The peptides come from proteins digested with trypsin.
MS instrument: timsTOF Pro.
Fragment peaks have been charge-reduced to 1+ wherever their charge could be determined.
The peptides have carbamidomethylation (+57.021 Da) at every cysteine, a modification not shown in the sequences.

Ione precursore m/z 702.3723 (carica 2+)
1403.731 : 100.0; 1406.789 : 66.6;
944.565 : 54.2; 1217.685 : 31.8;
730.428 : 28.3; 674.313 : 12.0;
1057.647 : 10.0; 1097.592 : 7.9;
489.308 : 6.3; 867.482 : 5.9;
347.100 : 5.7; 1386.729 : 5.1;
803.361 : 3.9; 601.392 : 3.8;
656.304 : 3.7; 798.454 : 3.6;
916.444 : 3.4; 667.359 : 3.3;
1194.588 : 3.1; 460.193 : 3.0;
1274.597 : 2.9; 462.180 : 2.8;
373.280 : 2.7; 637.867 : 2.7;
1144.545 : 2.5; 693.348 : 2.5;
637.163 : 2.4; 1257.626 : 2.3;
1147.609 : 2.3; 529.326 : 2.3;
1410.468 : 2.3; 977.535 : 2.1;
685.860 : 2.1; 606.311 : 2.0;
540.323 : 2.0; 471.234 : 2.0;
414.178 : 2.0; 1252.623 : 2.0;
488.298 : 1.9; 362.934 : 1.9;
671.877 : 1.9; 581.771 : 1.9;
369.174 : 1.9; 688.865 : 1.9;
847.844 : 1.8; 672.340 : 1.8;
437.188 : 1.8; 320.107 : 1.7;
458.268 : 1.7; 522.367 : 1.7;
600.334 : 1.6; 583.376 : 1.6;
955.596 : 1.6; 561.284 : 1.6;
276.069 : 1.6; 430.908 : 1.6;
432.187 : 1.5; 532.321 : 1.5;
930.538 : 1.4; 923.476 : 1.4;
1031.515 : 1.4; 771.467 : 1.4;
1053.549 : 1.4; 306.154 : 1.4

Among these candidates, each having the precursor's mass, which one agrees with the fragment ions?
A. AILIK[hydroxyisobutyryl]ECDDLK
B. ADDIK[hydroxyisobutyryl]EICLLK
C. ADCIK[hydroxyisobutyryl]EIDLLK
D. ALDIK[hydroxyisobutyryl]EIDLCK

The answer is C.

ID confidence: fairly confident
Matched peaks:
b3+	347.100
y3+	373.280
a4+	432.187
b4+	460.193
y8++	529.326
y5-H2O+	583.376
y9-H2O++	600.334
y5+	601.392
b5-H2O+	656.304
b5+	674.313
y6+	730.428
b6+	803.361
b7+	916.444
y7+	944.565
y8+	1057.647
b9+	1144.545
y9+	1217.685
b10+	1257.626